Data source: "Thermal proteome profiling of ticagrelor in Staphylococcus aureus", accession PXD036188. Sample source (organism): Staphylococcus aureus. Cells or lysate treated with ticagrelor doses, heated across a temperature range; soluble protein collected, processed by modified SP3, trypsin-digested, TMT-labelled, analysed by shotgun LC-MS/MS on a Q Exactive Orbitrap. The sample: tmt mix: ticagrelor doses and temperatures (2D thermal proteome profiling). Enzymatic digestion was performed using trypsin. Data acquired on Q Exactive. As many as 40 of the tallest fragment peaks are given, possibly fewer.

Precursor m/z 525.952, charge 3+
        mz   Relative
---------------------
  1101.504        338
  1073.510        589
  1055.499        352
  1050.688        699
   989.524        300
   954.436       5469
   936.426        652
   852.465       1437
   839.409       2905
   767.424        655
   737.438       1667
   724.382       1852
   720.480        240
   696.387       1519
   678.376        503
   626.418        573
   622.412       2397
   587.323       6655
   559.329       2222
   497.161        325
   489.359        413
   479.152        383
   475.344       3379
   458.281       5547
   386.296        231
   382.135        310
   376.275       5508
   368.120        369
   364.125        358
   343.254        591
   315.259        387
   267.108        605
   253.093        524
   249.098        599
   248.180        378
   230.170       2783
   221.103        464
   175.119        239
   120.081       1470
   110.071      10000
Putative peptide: [TMT6plex]-IDEHDDFVK[TMT6plex] (confidence 0.99)
Modified residues: a TMT 6/10/11-plex tag on the N-terminus and a TMT 6/10/11-plex tag on K9
Elemental formula: C65[13C]8H112N14[15N]2O22
Intensity explained: 92%
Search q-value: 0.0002
Fragment matches: 110.071 [imm. H]; 120.081 [imm. F]; 230.170 [intact tag]; 249.098 [internal EH-H2O]; 253.093 [internal HD]; 267.108 [internal EH]; 315.259 [a1]; 343.254 [b1]; 364.125 [internal DEH-H2O]; 368.120 [internal HDD]; 376.275 [y1]; 382.135 [internal DEH]; 458.281 [b2]; 475.344 [y2]; 497.161 [internal DEHD]; 559.329 [a3]; 587.323 [b3]; 622.412 [y3]; 696.387 [a4]; 724.382 [b4]; 737.438 [y4]; 839.409 [b5]; 852.465 [y5]; 936.426 [b6-H2O]; 954.436 [b6]; 989.524 [y6]; 1073.510 [a7]; 1101.504 [b7]